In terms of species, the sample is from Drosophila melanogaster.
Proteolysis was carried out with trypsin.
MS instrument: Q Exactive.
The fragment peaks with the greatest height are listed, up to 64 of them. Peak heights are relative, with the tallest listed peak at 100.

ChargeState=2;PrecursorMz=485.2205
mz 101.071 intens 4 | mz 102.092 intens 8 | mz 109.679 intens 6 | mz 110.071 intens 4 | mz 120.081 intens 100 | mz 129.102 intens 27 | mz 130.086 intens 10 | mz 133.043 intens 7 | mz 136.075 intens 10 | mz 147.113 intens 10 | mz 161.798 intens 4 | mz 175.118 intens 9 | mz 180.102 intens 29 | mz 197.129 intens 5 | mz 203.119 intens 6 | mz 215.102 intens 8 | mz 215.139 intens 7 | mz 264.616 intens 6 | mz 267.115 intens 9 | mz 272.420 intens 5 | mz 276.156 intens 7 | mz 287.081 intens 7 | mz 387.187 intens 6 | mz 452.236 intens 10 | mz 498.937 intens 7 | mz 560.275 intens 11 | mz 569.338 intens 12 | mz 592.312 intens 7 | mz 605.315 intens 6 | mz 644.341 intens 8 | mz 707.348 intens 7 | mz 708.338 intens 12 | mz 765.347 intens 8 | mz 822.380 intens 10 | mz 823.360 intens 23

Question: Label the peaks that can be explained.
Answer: {"147.113": "y1 +K", "276.156": "y2 +E", "605.315": "y5 +SIE", "765.347": "y6 +C[Carbamidomethyl]", "129.102": "y1-18", "130.086": "y1-17", "387.187": "y3-18", "120.081": "imm(F)", "133.043": "imm(C(cam))"}

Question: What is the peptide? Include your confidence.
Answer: FGC[Carbamidomethyl]SIEEK - 99%

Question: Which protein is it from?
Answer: Tenectin isoform 1 (tnc, D0UGE6), residues 132 to 139; it is shared, with other genes numbering 1.

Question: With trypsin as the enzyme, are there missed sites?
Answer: Zero.

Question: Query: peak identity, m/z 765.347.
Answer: Assignment for m/z 765.347: y6, i.e. the last 6 residues (CSIEEK), charge 1+.

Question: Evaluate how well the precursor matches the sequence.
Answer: Referenced to the computed m/z of 485.2209, the error is -0.9 ppm.